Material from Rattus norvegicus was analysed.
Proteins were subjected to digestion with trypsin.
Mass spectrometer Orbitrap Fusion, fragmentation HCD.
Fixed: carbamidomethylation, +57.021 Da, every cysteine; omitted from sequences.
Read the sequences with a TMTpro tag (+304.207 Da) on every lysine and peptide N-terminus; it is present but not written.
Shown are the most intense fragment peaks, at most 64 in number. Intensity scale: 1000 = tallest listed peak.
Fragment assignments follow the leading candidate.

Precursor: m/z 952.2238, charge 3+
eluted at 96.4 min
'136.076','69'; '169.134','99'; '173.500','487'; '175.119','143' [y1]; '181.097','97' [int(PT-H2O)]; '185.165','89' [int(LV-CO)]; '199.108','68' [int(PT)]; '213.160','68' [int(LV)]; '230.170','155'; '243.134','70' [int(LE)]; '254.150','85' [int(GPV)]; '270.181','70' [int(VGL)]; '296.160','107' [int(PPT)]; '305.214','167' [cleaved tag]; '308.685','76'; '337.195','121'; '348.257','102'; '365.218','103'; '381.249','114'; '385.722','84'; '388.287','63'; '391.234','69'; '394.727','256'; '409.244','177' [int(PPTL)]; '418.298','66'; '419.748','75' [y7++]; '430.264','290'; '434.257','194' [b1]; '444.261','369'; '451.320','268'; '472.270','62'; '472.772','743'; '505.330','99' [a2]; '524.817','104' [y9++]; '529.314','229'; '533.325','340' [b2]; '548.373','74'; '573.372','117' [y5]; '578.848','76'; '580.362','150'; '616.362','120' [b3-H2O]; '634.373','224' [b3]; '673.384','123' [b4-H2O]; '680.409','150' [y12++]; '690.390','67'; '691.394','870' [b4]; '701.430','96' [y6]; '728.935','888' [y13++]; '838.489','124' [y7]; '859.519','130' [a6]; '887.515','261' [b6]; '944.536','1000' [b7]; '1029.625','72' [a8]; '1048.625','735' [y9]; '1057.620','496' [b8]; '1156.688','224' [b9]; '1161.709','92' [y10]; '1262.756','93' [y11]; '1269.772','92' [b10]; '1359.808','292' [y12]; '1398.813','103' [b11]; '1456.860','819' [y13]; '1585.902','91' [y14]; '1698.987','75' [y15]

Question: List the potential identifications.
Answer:
#1 EVTGPVGLVLEPPTLPLHQALTLR (confidence 99%)